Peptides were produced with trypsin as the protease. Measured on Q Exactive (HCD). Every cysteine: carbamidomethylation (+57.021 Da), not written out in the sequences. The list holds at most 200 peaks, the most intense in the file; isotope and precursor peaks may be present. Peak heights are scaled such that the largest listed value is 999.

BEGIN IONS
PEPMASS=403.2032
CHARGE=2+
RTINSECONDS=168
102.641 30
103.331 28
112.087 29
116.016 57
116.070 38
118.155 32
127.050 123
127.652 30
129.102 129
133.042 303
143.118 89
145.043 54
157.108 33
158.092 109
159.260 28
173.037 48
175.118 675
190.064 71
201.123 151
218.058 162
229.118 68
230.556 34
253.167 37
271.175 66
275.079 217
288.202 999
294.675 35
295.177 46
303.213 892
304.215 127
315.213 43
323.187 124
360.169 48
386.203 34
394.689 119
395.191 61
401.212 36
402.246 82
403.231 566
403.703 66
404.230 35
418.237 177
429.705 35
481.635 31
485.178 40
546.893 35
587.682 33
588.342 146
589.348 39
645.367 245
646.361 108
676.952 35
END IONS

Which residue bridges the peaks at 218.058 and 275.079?
The distance between the peaks is 57.021, which fits the residue mass of glycine (G), 57.021.

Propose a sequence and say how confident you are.
CGGIDKR (high)

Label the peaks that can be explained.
[(175.118, "y1"), (303.213, "y2"), (418.237, "y3"), (588.342, "y5"), (294.675, "y5²⁺"), (645.367, "y6"), (323.187, "y6²⁺"), (218.058, "b2"), (275.079, "b3"), (157.108, "y1-H2O"), (158.092, "y1-NH3"), (401.212, "y3-NH3"), (485.178, "b5-H2O"), (133.042, "a1"), (190.064, "a2"), (394.689, "parent-NH3²⁺"), (201.123, "int ID-CO"), (229.118, "int ID"), (112.087, "imm(R-NH3)"), (304.215, "y2 isotope"), (395.191, "parent-NH3²⁺ isotope"), (589.348, "y5 isotope")]

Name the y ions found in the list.
y1, y2, y3, y5 and y6.

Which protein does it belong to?
Elongation factor 1-alpha (DASC09_009800, A0AAV5QFD5, Saccharomycopsis crataegensis), residues 31 to 37.

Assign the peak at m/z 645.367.
Identity of m/z 645.367: y6 - the last 6 residues (GGIDKR), charge 1+.